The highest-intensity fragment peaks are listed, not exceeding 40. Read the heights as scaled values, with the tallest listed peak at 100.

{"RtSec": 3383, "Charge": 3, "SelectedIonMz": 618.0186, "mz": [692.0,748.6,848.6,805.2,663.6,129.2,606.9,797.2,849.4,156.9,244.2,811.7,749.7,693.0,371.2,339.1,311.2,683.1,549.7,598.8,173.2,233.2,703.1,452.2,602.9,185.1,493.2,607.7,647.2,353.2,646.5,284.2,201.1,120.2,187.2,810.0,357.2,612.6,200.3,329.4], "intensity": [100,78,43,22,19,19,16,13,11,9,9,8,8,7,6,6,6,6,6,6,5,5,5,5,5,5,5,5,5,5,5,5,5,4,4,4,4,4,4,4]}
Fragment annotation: 811.7 -> y(7), 606.9 -> y(11)++, 663.6 -> y(12)++ +I, 692.0 -> y(13)++ +G, 748.6 -> y(14)++ +L, 805.2 -> y(15)++ +L, 848.6 -> y(16)++ +S, 244.2 -> b(3) +GVS, 357.2 -> b(4) +L, 339.1 -> b(4)-H2O, 129.2 -> a(2), 156.9 -> b(2) or y(1)-H2O
Candidate: GVSLLGINSVTTPQGPRR
ID confidence: 0.90
PTMs: none | Molecular formula: C79H138N26O25 | Monoisotopic mass: 1851.0326 Da | Error: +0.7 ppm | Share of listed intensity explained: 68% | Bond coverage: 7 of 17 | From protein: Oxidoreductase (BK022_12400, A0A1S1P542) | Position in protein: 263-280 | Species: Methylorubrum extorquens | Measured neutral mass: 1851.034 Da | Residues the ladder does not order: G1-V2, N8-T11, T12-R18

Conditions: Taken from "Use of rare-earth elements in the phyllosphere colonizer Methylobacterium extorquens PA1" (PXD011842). Organism of origin: Methylorubrum extorquens PA1. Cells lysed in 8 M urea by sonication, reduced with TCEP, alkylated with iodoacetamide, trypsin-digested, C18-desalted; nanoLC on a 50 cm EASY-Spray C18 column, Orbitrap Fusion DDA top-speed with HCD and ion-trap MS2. The sample: strain: PA1; material: bacterial cells. Protease: trypsin. Mass spectrometer: Orbitrap Fusion. Fragmentation method: HCD. Low-resolution MS/MS; allow 0.5 m/z on fragment masses.